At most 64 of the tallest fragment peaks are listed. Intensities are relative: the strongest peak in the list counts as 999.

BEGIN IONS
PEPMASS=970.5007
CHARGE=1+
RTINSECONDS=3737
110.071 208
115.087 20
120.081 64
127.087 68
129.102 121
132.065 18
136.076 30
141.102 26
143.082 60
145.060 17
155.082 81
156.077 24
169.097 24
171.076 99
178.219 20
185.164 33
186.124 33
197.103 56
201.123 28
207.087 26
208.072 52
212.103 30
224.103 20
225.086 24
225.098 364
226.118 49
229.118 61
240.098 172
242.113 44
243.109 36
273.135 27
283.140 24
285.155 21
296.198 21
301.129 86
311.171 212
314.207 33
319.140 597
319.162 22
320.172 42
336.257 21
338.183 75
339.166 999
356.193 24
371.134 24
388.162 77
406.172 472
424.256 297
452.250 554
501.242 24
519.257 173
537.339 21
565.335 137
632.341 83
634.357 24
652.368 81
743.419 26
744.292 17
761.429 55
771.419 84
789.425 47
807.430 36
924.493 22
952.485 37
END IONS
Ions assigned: 319.140 -> y2, 406.172 -> y3, 519.257 -> y4, 632.341 -> y5, 240.098 -> b2, 339.166 -> b3, 452.250 -> b4, 565.335 -> b5, 652.368 -> b6, 789.425 -> b7, 301.129 -> y2-H2O, 388.162 -> y3-H2O, 501.242 -> y4-H2O, 634.357 -> b6-H2O, 771.419 -> b7-H2O, 212.103 -> a2, 311.171 -> a3, 424.256 -> a4, 537.339 -> a5, 761.429 -> a7, 952.485 -> precursor-H2O, 197.103 -> int(SH-CO), 201.123 -> int(IS), 207.087 -> int(SH-H2O), 225.098 -> int(SH), 296.198 -> int(IIS-H2O), 314.207 -> int(IIS), 320.172 -> int(ISH-H2O), 338.183 -> int(ISH), 110.071 -> immonium H, 136.076 -> immonium Y
Candidates: {"[-17.0265]-QQVIISHY": "secure, 99%"}
Chemical formula: C45H67N11O13; Calculated mass: 969.4920 Da; Mass error: +1.5 ppm; Intensity explained: 80%; Backbone bonds with an ion: 6 of 7; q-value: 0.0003; Measured neutral mass: 969.493 Da; Residues the ladder does not order: Q1-Q2

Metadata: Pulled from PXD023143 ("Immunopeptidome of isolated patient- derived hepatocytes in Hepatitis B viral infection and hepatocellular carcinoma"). The sample analysed here came from Homo sapiens. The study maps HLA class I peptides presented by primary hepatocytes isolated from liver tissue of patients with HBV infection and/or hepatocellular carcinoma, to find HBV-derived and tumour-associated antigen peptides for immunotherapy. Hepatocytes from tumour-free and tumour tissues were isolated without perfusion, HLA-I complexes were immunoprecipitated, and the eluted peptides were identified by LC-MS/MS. The sample: extract: HLA-I bound peptides (immunoprecipitation). These peptides were analyzed without prior protease digestion. Instrument: Orbitrap Fusion Lumos (fragmentation by HCD).